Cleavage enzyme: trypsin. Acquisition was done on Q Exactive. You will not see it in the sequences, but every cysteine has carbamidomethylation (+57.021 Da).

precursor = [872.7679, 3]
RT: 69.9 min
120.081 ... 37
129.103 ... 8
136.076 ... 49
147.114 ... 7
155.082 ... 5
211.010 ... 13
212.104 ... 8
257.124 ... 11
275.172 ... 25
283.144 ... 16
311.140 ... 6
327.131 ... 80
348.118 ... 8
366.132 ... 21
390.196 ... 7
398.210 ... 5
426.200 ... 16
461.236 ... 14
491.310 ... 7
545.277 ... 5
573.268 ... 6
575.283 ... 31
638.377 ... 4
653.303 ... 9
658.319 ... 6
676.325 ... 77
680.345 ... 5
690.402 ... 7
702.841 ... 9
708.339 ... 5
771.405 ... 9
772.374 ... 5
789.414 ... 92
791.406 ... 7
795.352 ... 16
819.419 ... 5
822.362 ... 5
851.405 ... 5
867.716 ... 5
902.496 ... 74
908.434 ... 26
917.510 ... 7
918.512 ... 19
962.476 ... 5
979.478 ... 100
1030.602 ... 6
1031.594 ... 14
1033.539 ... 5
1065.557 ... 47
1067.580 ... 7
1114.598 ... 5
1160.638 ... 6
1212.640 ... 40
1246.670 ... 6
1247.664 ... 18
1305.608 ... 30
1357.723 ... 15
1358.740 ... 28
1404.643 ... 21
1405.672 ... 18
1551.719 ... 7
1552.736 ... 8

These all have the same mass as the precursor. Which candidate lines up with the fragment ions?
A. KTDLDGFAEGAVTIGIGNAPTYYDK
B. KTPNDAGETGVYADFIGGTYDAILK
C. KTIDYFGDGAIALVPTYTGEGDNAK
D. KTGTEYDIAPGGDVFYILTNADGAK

Final answer: D, KTGTEYDIAPGGDVFYILTNADGAK. Count the b and y ions that match: 2 for A, 1 for B, 1 for C and 19 for D.

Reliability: 99%
Fragment assignments:
imm. F	120.08
y_1-H2O	129.10
imm. Y	136.08
y_1	147.11
int PG	155.08
int PGG	212.10
y_3	275.17
int FY-CO	283.14
int FY	311.14
int PGGD	327.13
y_4	390.20
int PGGDV	426.20
y_5	461.24
int PGGDVF	573.27
y_6	575.28
b_13++	653.30
y_7-H2O	658.32
y_7	676.33
b_14++	702.84
y_8-H2O	771.41
y_8-NH3	772.37
y_8	789.41
b_7	795.35
y_16++	819.42
y_9	902.50
b_8	908.43
b_18-NH3++	962.48
b_9	979.48
y_10	1065.56
y_11	1212.64
b_13	1305.61
b_14	1404.64
b_15	1551.72
Likely interfering peptide: YSDMSEIDITWAALK [z=2] - b_3 366.13, y_8 917.51, y_9 1030.60, y_11 1246.67